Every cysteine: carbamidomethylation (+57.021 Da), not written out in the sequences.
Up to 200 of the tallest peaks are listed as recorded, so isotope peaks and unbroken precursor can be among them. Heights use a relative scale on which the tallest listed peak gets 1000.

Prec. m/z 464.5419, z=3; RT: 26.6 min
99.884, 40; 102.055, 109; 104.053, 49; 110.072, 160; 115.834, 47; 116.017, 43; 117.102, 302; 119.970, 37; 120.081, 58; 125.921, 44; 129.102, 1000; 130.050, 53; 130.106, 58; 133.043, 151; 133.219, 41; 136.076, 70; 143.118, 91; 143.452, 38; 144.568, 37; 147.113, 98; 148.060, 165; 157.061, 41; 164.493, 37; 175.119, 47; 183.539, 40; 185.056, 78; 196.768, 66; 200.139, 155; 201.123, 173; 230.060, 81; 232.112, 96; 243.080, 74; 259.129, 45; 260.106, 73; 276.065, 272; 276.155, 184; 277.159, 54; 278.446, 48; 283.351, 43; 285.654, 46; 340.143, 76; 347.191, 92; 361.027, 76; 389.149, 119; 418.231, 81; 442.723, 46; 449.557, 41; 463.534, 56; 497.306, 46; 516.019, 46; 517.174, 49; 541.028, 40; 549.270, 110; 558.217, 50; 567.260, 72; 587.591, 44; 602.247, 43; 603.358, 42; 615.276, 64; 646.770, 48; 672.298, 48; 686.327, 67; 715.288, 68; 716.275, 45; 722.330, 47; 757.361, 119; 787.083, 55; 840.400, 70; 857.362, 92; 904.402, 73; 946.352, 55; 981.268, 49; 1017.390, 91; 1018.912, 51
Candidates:
  VCDLM(ox)AHMAAKE, probability 99%
Mods: oxidation on M5
Precursor error: -0.3 ppm
Cleavages seen: 10 of 11
Measured neutral mass: 1390.604 Da
Order taken from the database: D3-L4
Annotated peaks:
  102.06 imm E
  104.05 imm M
  110.07 imm H
  130.05 y1-H2O+
  133.04 imm C(cam)
  148.06 y1+
  232.11 a2+
  259.13 y2-NH3+
  260.11 b2+
  276.16 y2+
  277.16 y2+ 13C
  340.14 internal AHM
  347.19 y3+
  389.15 internal CDL
  418.23 y4+
  549.27 y5+
  646.77 y11++
  686.33 y6+
  757.36 y7+
  840.40 y8-CH4SO+
  904.40 y8+

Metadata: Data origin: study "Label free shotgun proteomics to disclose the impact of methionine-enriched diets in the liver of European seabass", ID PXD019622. Sample origin: Dicentrarchus labrax. Enzyme: trypsin. For these measurements the instrument was Q Exactive.